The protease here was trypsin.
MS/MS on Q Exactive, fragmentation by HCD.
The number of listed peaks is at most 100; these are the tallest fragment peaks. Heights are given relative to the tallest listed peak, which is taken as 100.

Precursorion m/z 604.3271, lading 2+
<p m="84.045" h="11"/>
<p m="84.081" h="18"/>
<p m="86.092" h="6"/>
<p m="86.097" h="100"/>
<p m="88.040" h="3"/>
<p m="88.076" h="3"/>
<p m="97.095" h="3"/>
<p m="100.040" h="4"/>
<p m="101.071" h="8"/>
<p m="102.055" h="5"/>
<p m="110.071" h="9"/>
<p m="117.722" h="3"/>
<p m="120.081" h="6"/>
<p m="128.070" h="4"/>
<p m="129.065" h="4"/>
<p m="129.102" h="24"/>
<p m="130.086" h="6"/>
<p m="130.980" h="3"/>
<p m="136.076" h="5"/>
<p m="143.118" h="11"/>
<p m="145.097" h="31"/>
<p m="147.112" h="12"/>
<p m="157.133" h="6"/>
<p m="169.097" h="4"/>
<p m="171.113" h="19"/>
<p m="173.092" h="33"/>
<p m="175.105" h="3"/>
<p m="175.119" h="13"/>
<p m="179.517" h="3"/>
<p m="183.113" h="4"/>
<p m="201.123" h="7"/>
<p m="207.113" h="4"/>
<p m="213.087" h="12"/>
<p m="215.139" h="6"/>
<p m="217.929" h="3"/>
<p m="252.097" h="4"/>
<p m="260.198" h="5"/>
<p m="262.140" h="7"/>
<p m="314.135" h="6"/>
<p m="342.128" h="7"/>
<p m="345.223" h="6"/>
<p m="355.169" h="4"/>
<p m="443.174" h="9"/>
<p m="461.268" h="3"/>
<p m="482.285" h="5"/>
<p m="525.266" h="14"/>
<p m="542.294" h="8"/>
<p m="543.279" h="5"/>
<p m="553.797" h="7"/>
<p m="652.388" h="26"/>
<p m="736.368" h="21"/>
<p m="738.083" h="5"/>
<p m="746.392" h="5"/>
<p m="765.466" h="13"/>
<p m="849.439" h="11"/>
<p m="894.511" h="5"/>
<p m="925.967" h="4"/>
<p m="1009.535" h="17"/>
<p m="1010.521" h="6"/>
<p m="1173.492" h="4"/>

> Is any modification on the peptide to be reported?
Negative.

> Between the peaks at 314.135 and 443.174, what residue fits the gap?
The gap comes to 129.039. The residue that fits is glutamate (E), residue mass 129.043.

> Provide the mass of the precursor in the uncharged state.
Neutral mass: 1206.640 Da; formula: (m/z − 1.00728) × 2.

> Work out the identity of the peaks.
86.097 imm. L/I | 652.388 y6 | 171.113 a2 | 1009.535 y9 | 175.119 y1 | 765.466 y7 | 84.045 imm. E-H2O | 443.174 b4 | 110.071 imm. H | 553.797 y10²⁺ | 342.128 internal PDE | 345.223 y3 | 314.135 b3 | 894.511 y8 | 102.055 imm. E | 482.285 y4 | 88.040 imm. D

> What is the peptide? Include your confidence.
TPDELGIHAVR 99%

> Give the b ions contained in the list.
b3 and b4.

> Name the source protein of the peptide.
4-hydroxy-tetrahydrodipicolinate reductase (dapB, E6MK29, Pseudoramibacter alactolyticus), residues 187 to 197.

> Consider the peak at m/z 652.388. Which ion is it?
The annotation at m/z 652.388 is y6, which stands for the last 6 residues (GIHAVR), charge 1+.

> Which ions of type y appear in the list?
y1, y3, y4, y6, y7, y8, y9 and y10.